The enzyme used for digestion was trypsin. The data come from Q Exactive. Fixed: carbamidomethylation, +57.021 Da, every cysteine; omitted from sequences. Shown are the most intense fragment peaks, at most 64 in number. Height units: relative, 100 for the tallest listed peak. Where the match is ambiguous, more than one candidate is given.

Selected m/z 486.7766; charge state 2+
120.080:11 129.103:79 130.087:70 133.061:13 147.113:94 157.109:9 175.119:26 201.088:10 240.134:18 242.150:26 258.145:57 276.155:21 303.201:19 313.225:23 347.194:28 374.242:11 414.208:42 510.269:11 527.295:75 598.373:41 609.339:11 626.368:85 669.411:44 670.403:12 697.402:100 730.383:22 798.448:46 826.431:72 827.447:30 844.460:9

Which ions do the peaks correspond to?
y1-H2O (129.10); y1-NH3 (130.09); y1 (147.11); internal-AE (201.09); y2-H2O (258.15); y2 (276.16); y3 (347.19); b3 (414.21); b4-NH3 (510.27); b4 (527.30); a5 (598.37); b5-NH3 (609.34); b5 (626.37); a6 (669.41); b6 (697.40); y7-H2O (798.45)

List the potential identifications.
RQEIVAEK
Reliability: 99%
Other possibilities: none close